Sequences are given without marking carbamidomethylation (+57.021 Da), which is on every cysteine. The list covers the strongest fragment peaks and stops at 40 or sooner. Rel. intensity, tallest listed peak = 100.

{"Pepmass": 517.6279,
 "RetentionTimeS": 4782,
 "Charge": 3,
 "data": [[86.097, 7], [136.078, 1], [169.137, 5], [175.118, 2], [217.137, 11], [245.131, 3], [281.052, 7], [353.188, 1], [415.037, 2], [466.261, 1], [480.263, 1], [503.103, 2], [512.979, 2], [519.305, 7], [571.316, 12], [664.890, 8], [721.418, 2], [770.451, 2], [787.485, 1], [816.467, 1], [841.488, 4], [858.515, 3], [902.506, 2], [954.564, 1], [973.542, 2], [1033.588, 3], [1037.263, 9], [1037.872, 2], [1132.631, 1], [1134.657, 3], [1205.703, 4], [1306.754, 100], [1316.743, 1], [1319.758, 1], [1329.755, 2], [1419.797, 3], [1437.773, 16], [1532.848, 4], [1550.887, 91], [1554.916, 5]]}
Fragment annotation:
  175.118 y1
  787.485 y6
  858.515 y7
  1134.657 y9
  1205.703 y10
  1306.754 y11
  1437.773 y12
  245.131 b2
  770.451 y6-NH3
  841.488 y7-NH3
  954.564 y8-NH3
  1419.797 y12-H2O
  217.137 a2
  86.097 imm(L/I)
  136.078 imm(Y)
Best candidate: LMTAYIATLEIRR
Posterior probability: 70%
Competing matches: LMTAYLATLEIRR (prob. 25%)
I/L variants: identical fragment masses.

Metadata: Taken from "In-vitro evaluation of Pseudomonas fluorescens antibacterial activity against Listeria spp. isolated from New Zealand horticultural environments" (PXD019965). Biological source: Pseudomonas fluorescens. The sample: material: cells; medium: BHI broth; time: 24 h growth; extract: whole-cell lysate, tryptic digest. The sample was digested using trypsin. Instrument of acquisition: TripleTOF 6600.